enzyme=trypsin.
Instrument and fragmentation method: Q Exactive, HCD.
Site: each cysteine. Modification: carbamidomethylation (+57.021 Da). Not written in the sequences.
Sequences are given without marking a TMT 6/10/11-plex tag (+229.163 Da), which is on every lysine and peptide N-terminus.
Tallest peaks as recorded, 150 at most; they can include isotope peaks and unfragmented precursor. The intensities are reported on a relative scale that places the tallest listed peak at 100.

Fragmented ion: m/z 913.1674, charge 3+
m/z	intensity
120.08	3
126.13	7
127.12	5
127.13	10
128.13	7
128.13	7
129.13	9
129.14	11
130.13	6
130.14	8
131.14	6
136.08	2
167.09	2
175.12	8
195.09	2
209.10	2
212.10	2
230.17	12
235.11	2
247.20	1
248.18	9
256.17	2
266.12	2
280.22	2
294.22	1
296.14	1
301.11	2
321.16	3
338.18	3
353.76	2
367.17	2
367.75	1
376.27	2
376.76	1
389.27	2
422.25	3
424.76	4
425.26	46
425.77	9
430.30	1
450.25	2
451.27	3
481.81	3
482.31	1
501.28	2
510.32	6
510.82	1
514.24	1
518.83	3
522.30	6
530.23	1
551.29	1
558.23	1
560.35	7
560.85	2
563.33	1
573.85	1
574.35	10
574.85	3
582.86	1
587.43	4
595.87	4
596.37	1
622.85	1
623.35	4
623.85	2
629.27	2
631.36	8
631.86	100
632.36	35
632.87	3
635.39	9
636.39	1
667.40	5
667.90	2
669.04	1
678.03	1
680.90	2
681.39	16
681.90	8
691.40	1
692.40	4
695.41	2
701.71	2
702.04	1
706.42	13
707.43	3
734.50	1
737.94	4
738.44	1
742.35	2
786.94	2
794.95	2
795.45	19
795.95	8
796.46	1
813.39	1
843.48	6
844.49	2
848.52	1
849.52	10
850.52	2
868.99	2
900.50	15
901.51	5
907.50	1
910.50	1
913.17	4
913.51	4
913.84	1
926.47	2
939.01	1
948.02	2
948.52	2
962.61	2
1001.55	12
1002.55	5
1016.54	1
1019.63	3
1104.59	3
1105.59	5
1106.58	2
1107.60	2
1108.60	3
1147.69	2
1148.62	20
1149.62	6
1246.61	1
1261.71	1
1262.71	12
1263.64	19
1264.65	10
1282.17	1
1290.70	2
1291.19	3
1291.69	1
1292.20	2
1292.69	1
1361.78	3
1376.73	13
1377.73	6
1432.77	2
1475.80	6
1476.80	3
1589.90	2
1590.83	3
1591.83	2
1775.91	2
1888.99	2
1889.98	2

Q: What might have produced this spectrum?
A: KFDLGQDVIDFTGHALALYR (0.90)

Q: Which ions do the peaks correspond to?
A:
175.12	y1
338.18	y2
451.27	y3
522.30	y4
635.39	y5
706.42	y6
843.48	y7
422.25	y7^2
900.50	y8
1001.55	y9
501.28	y9^2
1148.62	y10
1263.64	y11
1376.73	y12
1475.80	y13
1590.83	y14
1775.91	y16
1888.99	y17
587.43	b1
294.22	b1^2
734.50	b2
367.75	b2^2
849.52	b3
425.26	b3^2
962.61	b4
481.81	b4^2
1019.63	b5
510.32	b5^2
1147.69	b6
574.35	b6^2
1262.71	b7
631.86	b7^2
1361.78	b8
681.39	b8^2
737.94	b9^2
1589.90	b10
795.45	b10^2
868.99	b11^2
948.02	b13^2
1016.54	b14^2
321.16	y2-NH3
1246.61	y11-NH3
622.85	b7-H2O^2
623.35	b7-NH3^2
786.94	b10-NH3^2
910.50	b12-H2O^2
939.01	b13-H2O^2
907.50	precursor-NH3^3
913.17	precursor^3
167.09	internal GH-CO
195.09	internal GH
209.10	internal HA
256.17	internal ALA
266.12	internal GHA
296.14	internal TGH
301.11	internal GQD
367.17	internal TGHA
120.08	Imm-F
136.08	Imm-Y
230.17	tag ion
126.13	tag reporter
127.12	tag reporter
127.13	tag reporter
128.13	tag reporter
128.13	tag reporter
129.13	tag reporter
129.14	tag reporter
130.13	tag reporter
130.14	tag reporter
131.14	tag reporter
425.77	b3^2 M+1
482.31	b4^2 M+1
510.82	b5^2 M+1
574.85	b6^2 M+1
623.85	b7-NH3^2 M+1
632.36	b7^2 M+1
632.87	b7^2 M+2
636.39	y5 M+1
681.90	b8^2 M+1
707.43	y6 M+1
738.44	b9^2 M+1
795.95	b10^2 M+1
796.46	b10^2 M+2
844.49	y7 M+1
850.52	b3 M+1
901.51	y8 M+1
913.51	precursor^3 M+1
913.84	precursor^3 M+2
948.52	b13^2 M+1
1002.55	y9 M+1
1149.62	y10 M+1
1264.65	y11 M+1
1377.73	y12 M+1
1476.80	y13 M+1
1591.83	y14 M+1
1889.98	y17 M+1

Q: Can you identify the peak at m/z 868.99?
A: m/z 868.99 is labelled b11^2, which refers to the first 11 residues (KFDLGQDVIDF), charge 2+.

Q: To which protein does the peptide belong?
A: Rab GDP dissociation inhibitor alpha (GDI1, P31150), residues 174 to 193 (shared; other genes: 1).

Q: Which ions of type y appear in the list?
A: y1, y2, y3, y4, y5, y6, y7, y8, y9, y10, y11, y12, y13, y14, y16 and y17.